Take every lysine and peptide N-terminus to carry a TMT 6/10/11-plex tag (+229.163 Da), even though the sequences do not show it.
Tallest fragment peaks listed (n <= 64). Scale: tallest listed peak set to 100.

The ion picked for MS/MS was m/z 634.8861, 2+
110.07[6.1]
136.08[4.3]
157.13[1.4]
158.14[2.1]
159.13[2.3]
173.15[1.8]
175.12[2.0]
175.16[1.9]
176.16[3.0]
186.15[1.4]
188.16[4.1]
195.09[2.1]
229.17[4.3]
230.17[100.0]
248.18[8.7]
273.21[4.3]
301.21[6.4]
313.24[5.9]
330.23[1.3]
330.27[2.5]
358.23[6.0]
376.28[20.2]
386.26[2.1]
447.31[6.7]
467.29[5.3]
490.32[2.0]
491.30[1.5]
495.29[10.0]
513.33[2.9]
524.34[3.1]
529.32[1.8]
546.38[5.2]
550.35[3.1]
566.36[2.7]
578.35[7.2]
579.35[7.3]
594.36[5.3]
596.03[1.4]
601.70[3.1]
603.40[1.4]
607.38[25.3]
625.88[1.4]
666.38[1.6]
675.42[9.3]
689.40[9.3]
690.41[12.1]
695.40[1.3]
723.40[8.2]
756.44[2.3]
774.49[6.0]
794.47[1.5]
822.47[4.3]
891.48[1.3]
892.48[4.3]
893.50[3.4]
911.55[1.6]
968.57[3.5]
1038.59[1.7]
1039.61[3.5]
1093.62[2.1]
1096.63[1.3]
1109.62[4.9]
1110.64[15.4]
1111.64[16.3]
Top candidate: AGHVEVAK
P(correct): 0.99
Next best: nothing close
PTMs: only the fixed ones
Formula: C51[13C]8H99N13[15N]2O15
Monoisotopic mass: 1267.7654 Da
Precursor mass error: -6.1 ppm
Share of listed intensity explained: 54%
Cleavages seen: 7 of 7
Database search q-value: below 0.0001
Protein: Ankyrin-1 (ANK1, A0A3Q2H0W2)
Protein's organism: Equus caballus
Measured neutral mass: 1267.758 Da
Residues whose order the peaks leave open: none
Fragment assignments:
- y1 +K, 376.28
- y2 +A, 447.31
- y3 +V, 546.38
- y4 +E, 675.42
- y5 +V, 774.49
- y6 +H, 911.55
- y7 +G, 968.57
- b1 +A, 301.21
- b2 +G, 358.23
- b3 +H, 495.29
- b4 +V, 594.36
- b5 +E, 723.40
- b6 +V, 822.47
- b7 +A, 893.50
- a1, 273.21
- a2, 330.23
- a3, 467.29
- a4, 566.36
- a5, 695.40
- a6, 794.47
- p-18^2, 625.88
- H immonium, 110.07
- cleaved tag, 230.17

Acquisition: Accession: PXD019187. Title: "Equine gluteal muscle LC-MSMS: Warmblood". Species of origin: Equus caballus. The sample: strain: Warmblood; material: gluteus medius muscle; mixed groups: myofibrillar myopathy and control horses in one TMT10 set; extract: RIPA buffer protein extract, tryptic peptides. Proteins were proteolysed with trypsin. Instrument used: Q Exactive HF.